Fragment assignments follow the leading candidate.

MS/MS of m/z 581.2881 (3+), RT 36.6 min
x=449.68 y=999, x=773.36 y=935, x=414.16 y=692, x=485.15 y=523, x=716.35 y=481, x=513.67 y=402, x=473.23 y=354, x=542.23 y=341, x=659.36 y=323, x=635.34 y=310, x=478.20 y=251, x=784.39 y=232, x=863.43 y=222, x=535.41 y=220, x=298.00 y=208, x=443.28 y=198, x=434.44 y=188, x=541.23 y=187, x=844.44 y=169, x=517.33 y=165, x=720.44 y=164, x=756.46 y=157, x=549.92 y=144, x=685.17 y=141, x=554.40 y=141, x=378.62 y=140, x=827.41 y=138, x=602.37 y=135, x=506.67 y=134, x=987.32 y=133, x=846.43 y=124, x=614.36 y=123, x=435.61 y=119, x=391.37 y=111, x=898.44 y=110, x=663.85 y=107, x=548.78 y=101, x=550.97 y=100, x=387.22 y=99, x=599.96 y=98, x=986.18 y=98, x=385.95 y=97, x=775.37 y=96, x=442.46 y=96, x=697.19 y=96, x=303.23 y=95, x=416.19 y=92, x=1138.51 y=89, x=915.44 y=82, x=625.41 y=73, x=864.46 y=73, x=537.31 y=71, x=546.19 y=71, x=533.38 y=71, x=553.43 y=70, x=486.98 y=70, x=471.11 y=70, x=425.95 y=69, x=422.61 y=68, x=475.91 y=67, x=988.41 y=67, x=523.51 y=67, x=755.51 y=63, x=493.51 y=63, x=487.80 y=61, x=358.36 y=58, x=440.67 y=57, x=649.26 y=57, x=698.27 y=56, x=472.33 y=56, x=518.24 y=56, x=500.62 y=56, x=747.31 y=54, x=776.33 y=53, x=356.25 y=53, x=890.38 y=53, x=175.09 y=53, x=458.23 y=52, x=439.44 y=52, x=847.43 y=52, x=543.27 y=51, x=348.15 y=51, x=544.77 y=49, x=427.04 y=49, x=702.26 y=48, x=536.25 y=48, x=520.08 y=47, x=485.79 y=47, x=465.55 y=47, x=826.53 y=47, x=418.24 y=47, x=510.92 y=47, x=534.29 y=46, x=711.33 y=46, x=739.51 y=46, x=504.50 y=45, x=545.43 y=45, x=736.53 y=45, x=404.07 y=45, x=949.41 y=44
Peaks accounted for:
ion	m/z
y1 +R	175.09
y2 +Q	303.23
y3 +L	416.19
y4 +G	473.23
y5 +E	602.37
y6 +G	659.36
y7 +G	716.35
y8 +G	773.36
y8++	387.22
y9 +A	844.44
y10 +A	915.44
y10++	458.23
b6	614.36
b7 +A	685.17
b8++ +A	378.62
b9 +A	827.41
b9++	414.16
b10 +A	898.44
b10++	449.68
b11++ +A	485.15
b12++ +G	513.67
b13++ +G	542.23
b15++ +GE	635.34
b16++ +G	663.85
b17++ +L	720.44
b18++ +Q	784.39
b18-H2O++	775.37
Peptide candidates: {"DRAEAAAAAAAGGGEGLQR": "99%"}
Elemental formula: C69H116N26O27
Calculated mass: 1740.8503 Da
Cleavages seen: 13 of 18
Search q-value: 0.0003
Observed mass: 1740.842 Da
Residues whose order the peaks leave open: D1-A6

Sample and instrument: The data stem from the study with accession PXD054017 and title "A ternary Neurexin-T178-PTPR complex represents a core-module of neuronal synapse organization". The study's record names Mus musculus and Rattus norvegicus. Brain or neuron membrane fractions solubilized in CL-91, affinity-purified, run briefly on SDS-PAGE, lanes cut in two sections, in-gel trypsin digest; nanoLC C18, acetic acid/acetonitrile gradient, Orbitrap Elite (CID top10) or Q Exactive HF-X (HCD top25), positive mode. Experimental condition: material: brain membrane fraction; treatment: affinity purification with anti-PTPRS; method: Orbitrap Elite, CID top10. Peptides were generated by digestion with trypsin. Which fragmentation method? CID. Fragment masses are of low resolution, good to about 0.5 m/z.